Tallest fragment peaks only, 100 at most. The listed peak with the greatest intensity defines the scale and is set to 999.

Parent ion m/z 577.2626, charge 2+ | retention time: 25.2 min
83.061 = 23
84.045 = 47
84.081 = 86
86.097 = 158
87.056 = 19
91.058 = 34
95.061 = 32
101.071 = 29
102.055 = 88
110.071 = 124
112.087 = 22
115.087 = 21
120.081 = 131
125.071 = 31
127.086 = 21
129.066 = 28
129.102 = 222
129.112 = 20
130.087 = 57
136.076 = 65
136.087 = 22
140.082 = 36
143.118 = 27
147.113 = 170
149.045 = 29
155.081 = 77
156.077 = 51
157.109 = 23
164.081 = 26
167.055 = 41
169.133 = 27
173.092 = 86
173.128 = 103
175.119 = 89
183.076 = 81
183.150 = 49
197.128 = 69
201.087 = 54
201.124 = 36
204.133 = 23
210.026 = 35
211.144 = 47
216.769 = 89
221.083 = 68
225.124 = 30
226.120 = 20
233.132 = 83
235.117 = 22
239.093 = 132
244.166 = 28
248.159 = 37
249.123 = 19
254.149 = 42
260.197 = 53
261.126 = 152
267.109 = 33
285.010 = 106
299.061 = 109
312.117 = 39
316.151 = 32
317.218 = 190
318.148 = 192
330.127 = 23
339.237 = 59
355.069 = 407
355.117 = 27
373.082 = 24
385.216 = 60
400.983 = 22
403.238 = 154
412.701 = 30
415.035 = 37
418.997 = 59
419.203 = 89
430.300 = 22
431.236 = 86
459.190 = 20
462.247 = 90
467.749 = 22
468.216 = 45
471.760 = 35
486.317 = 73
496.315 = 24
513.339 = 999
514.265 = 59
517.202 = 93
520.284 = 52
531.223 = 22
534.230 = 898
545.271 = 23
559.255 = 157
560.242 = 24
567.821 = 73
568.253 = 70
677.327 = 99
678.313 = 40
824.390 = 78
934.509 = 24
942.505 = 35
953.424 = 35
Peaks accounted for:
147.11	y1 +K
248.16	y2 +T
385.22	y3 +H
514.27	y4 +E
677.33	y5 +Y
824.39	y6 +F
412.70	y6++
953.42	y7 +E
201.09	b2 +EA
330.13	b3 +E
129.10	y1-H2O
130.09	y1-NH3
249.12	y4-NH3++
468.22	y7-H2O++
183.08	b2-H2O
312.12	b3-H2O
459.19	b4-H2O
102.06	a1
173.09	a2
568.25	p-H2O++
84.05	imm E-H2O
84.08	imm K-NH3
110.07	imm H
120.08	imm F
136.08	imm Y
Top candidate: EAEFYEHTK (0.99)
Modifications: none | Calculated mass: 1152.5088 Da | Matched intensity: 22% | Cleavages seen: 7 of 8 | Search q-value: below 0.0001 | Protein match: Proprotein convertase subtilisin/kexin type 5 (Pcsk5, Q04592) | Taxon: Mus musculus

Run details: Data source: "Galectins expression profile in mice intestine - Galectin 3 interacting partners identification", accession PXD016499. Origin (species): Mus musculus. Recorded for this sample: strain: C57BL/6; material: jejunum enterocytes. The proteins underwent trypsin digestion. MS/MS fragmentation: HCD.